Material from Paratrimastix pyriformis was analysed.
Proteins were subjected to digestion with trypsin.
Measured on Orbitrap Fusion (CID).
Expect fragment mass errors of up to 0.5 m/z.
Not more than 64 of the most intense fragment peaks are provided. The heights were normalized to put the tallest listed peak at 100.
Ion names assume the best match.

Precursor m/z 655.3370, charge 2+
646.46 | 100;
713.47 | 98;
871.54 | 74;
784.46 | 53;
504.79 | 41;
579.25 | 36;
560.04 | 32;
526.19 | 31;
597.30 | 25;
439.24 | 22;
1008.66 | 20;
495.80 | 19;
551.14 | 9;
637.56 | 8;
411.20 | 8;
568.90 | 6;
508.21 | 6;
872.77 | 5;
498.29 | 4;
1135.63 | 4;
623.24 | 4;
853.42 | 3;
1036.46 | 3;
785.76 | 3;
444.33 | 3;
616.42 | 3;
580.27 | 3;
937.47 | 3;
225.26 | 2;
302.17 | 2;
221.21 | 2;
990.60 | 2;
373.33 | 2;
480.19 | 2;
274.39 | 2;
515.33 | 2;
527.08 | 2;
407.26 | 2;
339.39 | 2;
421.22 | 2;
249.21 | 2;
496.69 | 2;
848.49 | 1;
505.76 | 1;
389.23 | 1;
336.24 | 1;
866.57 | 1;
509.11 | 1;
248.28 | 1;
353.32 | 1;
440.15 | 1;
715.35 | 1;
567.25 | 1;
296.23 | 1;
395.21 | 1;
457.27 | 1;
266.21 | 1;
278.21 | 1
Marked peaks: 373.33 y3 +VVR, 444.33 y4 +A, 515.33 y5 +A, 616.42 y6 +T, 713.47 y7 +P, 784.46 y8 +A, 871.54 y9 +S, 1008.66 y10 +H, 504.79 y10++, 568.90 y11++ +Q, 302.17 b2 +(+42.01)-MQ, 439.24 b3 +H, 526.19 b4 +S, 597.30 b5 +A, 937.47 b9, 1036.46 b10 +V, 1135.63 b11 +V, 853.42 y9-H2O, 990.60 y10-H2O, 495.80 y10-H2O++, 508.21 b4-H2O, 579.25 b5-H2O, 411.20 a3, 646.46 precursor-H2O++, 440.15 b3 iso1, 509.11 b4-H2O iso1, 527.08 b4 iso1
Candidates:
1. (+42.01)-MQHSAPTAAVVR [high]
Modified residues: acetylation on the N-terminus; Molecular formula: C55H92N18O17S; Monoisotopic mass: 1308.6609 Da; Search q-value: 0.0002; Protein match: DUF302 domain-containing protein (PAPYR_2858, A0ABQ8UTE0); Organism: Paratrimastix pyriformis; Observed mass: 1308.659 Da; Order not fixed by the main ion series: none